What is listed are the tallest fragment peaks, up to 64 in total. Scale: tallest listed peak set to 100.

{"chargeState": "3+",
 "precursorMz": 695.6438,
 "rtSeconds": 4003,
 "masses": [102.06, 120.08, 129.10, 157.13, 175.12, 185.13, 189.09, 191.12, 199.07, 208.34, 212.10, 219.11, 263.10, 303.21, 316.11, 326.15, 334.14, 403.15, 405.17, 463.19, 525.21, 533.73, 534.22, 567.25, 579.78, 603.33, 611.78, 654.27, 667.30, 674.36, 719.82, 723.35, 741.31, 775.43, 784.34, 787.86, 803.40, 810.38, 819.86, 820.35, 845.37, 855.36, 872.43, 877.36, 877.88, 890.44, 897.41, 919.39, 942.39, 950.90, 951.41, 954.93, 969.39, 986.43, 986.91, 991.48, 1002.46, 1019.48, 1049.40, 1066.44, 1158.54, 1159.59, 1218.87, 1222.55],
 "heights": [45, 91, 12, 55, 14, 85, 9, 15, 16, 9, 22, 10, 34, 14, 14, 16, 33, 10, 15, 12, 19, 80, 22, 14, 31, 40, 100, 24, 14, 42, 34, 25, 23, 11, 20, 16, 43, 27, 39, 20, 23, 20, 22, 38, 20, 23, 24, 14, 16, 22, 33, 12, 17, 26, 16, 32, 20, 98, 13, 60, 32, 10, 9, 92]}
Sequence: IAFDAESEPNNSSGSM[+15.9949]EKR
Confidence: favoured, 75%
Other contenders: RIAFDAESEPNNSSGSM[+15.9949]EK, outside chance, 25%
The fragments do not clearly separate these candidates.
Measured neutral mass: 2083.910 Da
Fragment matches, taking the likeliest candidate: 175.12: y1 | 303.21: y2 | 723.35: y6 | 810.38: y7 | 897.41: y8 | 1222.55: y11 | 611.78: y11^2 | 719.82: y13^2 | 784.34: y14^2 | 819.86: y15^2 | 877.36: y16^2 | 950.90: y17^2 | 986.43: y18^2 | 185.13: b2 | 1158.54: y11-64 | 579.78: y11-64^2 | 667.30: y12-18^2 | 787.86: y15-64^2 | 942.39: y17-17^2 | 845.37: b8-18 | 157.13: a2 | 191.12: int(AF-28) | 212.10: int(PN) | 219.11: int(AF) | 263.10: int(FD) | 326.15: int(PNN) | 334.14: int(AFD) | 405.17: int(AFDA) | 463.19: int(FDAE) | 102.06: Imm-E | 120.08: Imm-F

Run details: Material from Homo sapiens was analysed. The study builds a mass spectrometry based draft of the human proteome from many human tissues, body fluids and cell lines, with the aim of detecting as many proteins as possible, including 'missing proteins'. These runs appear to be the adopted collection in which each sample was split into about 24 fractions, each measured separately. The protease used was trypsin. Note that fragmentation was by HCD.